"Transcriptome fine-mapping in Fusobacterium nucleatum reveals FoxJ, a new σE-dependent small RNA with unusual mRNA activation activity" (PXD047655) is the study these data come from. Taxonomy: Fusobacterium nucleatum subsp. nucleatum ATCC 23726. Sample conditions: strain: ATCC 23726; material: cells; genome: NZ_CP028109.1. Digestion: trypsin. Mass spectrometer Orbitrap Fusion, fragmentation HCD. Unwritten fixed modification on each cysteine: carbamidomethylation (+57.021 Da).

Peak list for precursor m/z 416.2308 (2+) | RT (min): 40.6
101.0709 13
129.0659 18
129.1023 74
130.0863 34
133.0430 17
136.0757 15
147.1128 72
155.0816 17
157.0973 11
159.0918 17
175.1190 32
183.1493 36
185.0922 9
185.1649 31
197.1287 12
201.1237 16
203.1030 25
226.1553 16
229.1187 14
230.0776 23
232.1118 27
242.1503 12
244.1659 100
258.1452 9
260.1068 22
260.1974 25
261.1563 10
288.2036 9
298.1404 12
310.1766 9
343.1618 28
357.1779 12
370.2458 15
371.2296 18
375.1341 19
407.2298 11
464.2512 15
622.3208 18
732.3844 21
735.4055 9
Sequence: TNDIQLK (0.35); else LSNEQIK (0.35); else VETGANLK (0.10)
More than one sequence is compatible with the scan.
Measured neutral mass: 830.447 Da
Peaks accounted for (top candidate):
101.0709 13 Q immonium
129.0659 18 none
129.1023 74 y1-18
130.0863 34 y1-17
133.0430 17 none
136.0757 15 none
147.1128 72 y1
155.0816 17 none
157.0973 11 none
159.0918 17 none
175.1190 32 none
183.1493 36 none
185.0922 9 none
185.1649 31 none
197.1287 12 none
201.1237 16 none
203.1030 25 none
226.1553 16 none
229.1187 14 none
230.0776 23 none
232.1118 27 none
242.1503 12 none
244.1659 100 none
258.1452 9 none
260.1068 22 none
260.1974 25 y2
261.1563 10 none
288.2036 9 none
298.1404 12 none
310.1766 9 none
343.1618 28 none
357.1779 12 none
370.2458 15 y3-18
371.2296 18 y3-17
375.1341 19 none
407.2298 11 precursor-18(2+)
464.2512 15 none
622.3208 18 none
732.3844 21 none
735.4055 9 none